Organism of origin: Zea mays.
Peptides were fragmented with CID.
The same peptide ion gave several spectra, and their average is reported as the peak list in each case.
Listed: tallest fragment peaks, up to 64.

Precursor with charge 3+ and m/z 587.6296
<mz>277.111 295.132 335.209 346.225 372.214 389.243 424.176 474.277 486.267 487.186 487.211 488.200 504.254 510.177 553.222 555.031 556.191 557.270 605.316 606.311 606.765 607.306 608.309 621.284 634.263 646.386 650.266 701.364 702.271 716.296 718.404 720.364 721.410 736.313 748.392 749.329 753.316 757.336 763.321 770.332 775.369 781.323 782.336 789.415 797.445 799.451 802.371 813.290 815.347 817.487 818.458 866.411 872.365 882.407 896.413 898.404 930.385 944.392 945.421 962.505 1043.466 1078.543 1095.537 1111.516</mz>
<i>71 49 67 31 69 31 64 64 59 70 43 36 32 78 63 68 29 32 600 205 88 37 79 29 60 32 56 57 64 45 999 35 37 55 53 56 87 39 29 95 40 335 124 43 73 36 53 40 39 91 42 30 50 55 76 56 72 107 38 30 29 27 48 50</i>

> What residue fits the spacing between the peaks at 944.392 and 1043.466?
The distance between the peaks is 99.074, which fits the residue mass of valine (V), 99.068.

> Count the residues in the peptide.
Number of residues: 14.

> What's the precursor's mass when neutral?
1759.867 Da, from (m/z − 1.00728) × 3.

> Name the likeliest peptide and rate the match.
FFEEIDYVLTDTIR
Est. probability: 99%

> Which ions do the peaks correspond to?
277.111 internal FE; 295.132 b2+; 372.214 y3-NH3+; 389.243 y3+; 424.176 b3+; 486.267 y4-H2O+; 504.254 y4+; 553.222 b4+; 605.316 y5+; 606.311 y5+ M+1; 607.306 y5+ M+2; 701.364 y6-NH3+; 718.404 y6+; 763.321 b6-H2O+; 781.323 b6+; 782.336 b6+ M+1; 799.451 y7-H2O+; 817.487 y7+; 944.392 b7+; 962.505 y8-H2O+; 1043.466 b8+; 1078.543 y9-NH3+; 1095.537 y9+

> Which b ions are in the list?
b2, b3, b4, b6, b7 and b8.

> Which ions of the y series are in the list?
y3, y4, y5, y6, y7 and y9.

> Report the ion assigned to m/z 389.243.
m/z: 389.243 | Ion: y3+ | Description: the last 3 residues (TIR), charge 1+